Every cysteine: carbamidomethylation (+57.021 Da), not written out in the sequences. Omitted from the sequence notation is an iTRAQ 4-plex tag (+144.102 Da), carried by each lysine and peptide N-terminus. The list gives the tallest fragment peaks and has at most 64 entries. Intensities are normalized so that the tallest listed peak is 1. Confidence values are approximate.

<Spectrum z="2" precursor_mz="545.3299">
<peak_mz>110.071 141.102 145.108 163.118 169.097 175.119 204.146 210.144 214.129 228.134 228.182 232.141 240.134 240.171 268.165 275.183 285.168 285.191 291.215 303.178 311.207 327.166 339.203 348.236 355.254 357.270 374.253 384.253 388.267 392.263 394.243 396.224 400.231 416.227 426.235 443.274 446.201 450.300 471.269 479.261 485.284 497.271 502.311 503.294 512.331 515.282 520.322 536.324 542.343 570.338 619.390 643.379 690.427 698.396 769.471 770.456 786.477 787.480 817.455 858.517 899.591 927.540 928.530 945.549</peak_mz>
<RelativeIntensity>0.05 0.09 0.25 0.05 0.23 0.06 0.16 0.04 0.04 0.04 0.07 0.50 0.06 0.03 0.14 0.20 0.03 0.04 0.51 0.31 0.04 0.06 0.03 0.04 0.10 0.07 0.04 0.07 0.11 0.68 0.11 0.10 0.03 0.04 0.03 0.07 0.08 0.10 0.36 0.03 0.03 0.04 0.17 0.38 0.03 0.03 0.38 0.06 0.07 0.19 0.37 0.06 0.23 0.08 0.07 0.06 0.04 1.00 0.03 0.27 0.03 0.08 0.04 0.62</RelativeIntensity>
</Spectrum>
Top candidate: SAPAVQTK
Probability: 99%
Could also be: -
Theoretical neutral mass: 1088.6433 Da; Intensity explained: 78%; Bonds covered: 7 of 7; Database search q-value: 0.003; Taxon: Mus musculus; Neutral mass: 1088.645 Da; Peptide ends: one end was not made by the enzyme
What each peak is:
141.102 internal AP-CO
145.108 tag ion
169.097 internal AP
204.146 a1
228.134 internal VQ
232.141 b1
240.134 internal APA
268.165 internal PAV
275.183 a2
285.168 b2-H2O
291.215 y1
303.178 b2
339.203 internal APAV
374.253 y2-H2O
392.263 y2
394.243 y6²⁺
396.224 internal PAVQ
400.231 b3
443.274 a4
471.269 b4
497.271 internal PAVQT
502.311 y3-H2O
503.294 y3-NH3
520.322 y3
536.324 precursor-H2O²⁺
542.343 a5
570.338 b5
619.390 y4
690.427 y5
698.396 b6
769.471 y6-H2O
770.456 y6-NH3
787.480 y6
858.517 y7

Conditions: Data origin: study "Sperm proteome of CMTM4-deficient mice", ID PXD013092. Organism of origin: Mus musculus. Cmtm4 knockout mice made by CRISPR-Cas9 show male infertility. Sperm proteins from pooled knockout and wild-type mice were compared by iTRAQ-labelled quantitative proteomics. Conditions of this sample: material: sperm; itraq mix: Cmtm4 knockout and wild type. Enzyme used for proteolysis: trypsin. These spectra were measured on Q Exactive.